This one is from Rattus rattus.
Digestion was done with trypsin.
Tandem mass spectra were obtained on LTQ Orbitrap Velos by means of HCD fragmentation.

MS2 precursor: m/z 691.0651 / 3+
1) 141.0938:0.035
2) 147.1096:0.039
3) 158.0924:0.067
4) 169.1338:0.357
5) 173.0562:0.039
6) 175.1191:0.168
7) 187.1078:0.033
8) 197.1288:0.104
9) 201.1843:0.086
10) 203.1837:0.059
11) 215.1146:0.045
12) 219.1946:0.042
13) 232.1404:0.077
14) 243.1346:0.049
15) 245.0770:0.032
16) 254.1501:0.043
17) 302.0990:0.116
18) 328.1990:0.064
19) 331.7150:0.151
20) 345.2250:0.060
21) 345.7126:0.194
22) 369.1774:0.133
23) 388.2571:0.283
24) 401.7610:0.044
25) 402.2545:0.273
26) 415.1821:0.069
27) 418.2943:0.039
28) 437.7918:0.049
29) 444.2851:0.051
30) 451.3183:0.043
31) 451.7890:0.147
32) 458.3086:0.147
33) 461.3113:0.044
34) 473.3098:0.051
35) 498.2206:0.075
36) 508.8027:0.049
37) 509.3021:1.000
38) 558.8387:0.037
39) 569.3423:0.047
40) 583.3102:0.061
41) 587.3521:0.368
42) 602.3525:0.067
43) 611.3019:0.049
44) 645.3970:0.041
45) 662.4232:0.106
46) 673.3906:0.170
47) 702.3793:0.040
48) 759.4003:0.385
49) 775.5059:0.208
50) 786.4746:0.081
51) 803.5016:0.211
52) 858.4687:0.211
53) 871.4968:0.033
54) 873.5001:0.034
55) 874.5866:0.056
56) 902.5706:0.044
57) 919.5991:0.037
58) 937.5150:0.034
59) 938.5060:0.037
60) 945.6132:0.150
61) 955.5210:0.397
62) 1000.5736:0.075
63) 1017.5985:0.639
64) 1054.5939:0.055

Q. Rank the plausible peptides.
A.
1. [iTRAQ8plex]-RTGAIVDVPVGDELLGR 0.99

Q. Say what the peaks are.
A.
175.1191 → y1
232.1404 → y2
345.2250 → y3
458.3086 → y4
587.3521 → y5
702.3793 → y6
759.4003 → y7
858.4687 → y8
955.5210 → y9
1054.5939 → y10
461.3113 → b1
345.7126 → b4 2+
803.5016 → b5
402.2545 → b5 2+
902.5706 → b6
451.7890 → b6 2+
1017.5985 → b7
509.3021 → b7 2+
558.8387 → b8 2+
158.0924 → y1-NH3
215.1146 → y2-NH3
328.1990 → y3-NH3
569.3423 → y5-H2O
937.5150 → y9-H2O
602.3525 → b3-NH3
673.3906 → b4-NH3
786.4746 → b5-NH3
1000.5736 → b7-NH3
775.5059 → a5
874.5866 → a6
169.1338 → internal-VP-CO
173.0562 → internal-GD
197.1288 → internal-VP
243.1346 → internal-EL
245.0770 → internal-DE
254.1501 → internal-PVG
302.0990 → internal-GDE
369.1774 → internal-PVGD
415.1821 → internal-GDEL
498.2206 → internal-PVGDE
611.3019 → internal-PVGDEL
938.5060 → y9-H2O iso1

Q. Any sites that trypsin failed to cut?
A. The chain stayed uncut after R1, which makes 1.

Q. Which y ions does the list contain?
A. y1, y2, y3, y4, y5, y6, y7, y8, y9 and y10.